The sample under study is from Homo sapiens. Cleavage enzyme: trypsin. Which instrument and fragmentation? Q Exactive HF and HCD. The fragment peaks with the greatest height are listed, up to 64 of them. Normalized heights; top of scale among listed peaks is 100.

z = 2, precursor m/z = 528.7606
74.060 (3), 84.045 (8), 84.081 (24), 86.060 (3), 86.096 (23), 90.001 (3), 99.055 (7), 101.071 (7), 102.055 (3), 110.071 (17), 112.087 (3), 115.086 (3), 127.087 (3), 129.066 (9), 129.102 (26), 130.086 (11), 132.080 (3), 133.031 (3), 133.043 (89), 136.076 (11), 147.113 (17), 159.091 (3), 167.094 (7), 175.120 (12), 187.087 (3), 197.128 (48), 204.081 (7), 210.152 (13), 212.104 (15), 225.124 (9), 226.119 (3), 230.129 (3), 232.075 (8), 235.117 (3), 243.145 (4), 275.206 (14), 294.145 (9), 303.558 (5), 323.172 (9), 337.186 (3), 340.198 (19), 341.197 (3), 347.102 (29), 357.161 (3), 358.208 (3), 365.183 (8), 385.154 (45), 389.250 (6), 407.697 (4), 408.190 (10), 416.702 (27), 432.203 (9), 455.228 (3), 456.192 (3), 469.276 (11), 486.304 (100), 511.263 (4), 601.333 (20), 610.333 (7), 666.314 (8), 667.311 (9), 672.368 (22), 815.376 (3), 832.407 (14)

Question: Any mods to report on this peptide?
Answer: Yes. Mods: cyclisation to pyroglutamate on the N-terminus and carbamidomethylation on C3.

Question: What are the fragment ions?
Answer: y1 +K 147.113, y2 +K 275.206, y3 +N 389.250, y4 +P 486.304, y5 +D 601.333, y6 +A 672.368, y7 +C(cam) 832.407, y7++ 416.702, b2 +(pyro)-QI 225.124, b3 +C(cam) 385.154, b4 +A 456.192, y1-H2O 129.102, y1-NH3 130.086, y4-NH3 469.276, y7-NH3 815.376, y7-H2O++ 407.697, y7-NH3++ 408.190, a1 84.045, a2 197.128, a3 357.161, internal C(cam)A-CO 204.081, internal PN 212.104, internal C(cam)A 232.075, internal NK 243.145, internal PNK 340.198, internal C(cam)AD 347.102, internal DPNK 455.228, K-NH3 immonium 84.081, L/I immonium 86.096, Q immonium 101.071, C(cam) immonium 133.043

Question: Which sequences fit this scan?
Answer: (pyro)-QIC(cam)ADPNKK, 0.99

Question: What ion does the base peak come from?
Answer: The identity of the m/z 486.304 peak is y4: the last 4 residues (PNKK), charge 1+.

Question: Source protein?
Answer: C-C motif chemokine 18 (CCL18, P55774), residues 68 to 76.

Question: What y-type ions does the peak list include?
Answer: y1, y2, y3, y4, y5, y6 and y7.

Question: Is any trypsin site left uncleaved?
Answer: Total missed: 1 (after K8).